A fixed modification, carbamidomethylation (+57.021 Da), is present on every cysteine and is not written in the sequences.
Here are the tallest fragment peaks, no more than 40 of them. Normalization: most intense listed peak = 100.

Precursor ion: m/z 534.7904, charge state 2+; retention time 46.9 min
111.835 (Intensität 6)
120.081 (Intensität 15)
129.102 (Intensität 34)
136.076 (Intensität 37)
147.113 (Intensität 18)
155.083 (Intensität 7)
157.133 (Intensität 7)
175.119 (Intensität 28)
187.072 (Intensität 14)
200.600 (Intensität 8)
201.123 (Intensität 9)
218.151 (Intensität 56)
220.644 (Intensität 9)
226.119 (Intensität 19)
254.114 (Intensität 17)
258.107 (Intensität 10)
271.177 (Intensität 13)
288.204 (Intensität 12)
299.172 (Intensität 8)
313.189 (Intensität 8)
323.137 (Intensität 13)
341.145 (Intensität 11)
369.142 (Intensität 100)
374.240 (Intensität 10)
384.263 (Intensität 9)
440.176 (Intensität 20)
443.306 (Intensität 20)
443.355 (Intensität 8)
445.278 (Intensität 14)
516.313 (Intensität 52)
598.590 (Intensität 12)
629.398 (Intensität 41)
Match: (-17.03)-QAADALAAGVAK
How sure: 0.99
Close rivals: n/a
Mods: cyclisation to pyroglutamate on the N-terminus
Molecular formula: C46H77N13O16
Theoretical neutral mass: 1067.5611 Da
Error: +4.8 ppm
Matched intensity: 70%
Bond coverage: 8 of 11
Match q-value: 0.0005
Observed mass: 1067.566 Da
Stretches of unproven order: Q1-A3, G9-V10
Fragment annotation: 147.113 y1, 218.151 y2, 374.240 y4, 445.278 y5, 516.313 y6, 629.398 y7, 254.114 b3, 369.142 b4, 440.176 b5, 129.102 y1-H2O, 201.123 y2-NH3, 155.083 a2, 226.119 a3, 341.145 a4, 187.072 internal AD, 258.107 internal AAD, 299.172 internal AAGV, 313.189 internal LAAG

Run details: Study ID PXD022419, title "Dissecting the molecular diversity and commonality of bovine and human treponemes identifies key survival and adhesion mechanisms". Sample conditions: material: cell pellet. Protein digestion was performed with trypsin. Instrument | Q Exactive.